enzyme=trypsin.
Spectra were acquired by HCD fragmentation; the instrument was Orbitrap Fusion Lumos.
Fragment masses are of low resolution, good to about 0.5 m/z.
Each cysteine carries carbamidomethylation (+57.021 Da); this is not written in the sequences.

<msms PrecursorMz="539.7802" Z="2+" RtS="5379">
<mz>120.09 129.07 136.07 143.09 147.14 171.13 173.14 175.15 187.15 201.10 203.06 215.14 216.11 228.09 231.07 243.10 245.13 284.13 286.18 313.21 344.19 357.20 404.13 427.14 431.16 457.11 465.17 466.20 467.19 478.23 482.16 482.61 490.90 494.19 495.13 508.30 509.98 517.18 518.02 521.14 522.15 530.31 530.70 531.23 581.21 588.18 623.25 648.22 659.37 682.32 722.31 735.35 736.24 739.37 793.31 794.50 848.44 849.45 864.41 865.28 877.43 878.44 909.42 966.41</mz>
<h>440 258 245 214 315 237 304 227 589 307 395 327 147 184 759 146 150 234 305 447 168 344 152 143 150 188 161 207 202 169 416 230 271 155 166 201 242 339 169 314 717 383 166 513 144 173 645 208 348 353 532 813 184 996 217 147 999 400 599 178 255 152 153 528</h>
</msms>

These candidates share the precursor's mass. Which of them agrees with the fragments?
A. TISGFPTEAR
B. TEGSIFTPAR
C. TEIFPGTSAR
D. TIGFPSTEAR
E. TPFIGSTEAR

C, peptide TEIFPGTSAR. The number of matched b and y ions is 3 for A, 4 for B, 7 for C, 4 for D and 1 for E.

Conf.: very strong
Annotation: y(1) (175.15), y(7) (735.35), y(8) (848.44), b(2) (231.07), b(3) (344.19), y(2)-H2O (228.09), a(2) (203.06), y(6) or b(5) (588.18), parent-H2O++ (530.70), imm F (120.09), y(7) isotope (736.24), y(8) isotope (849.45)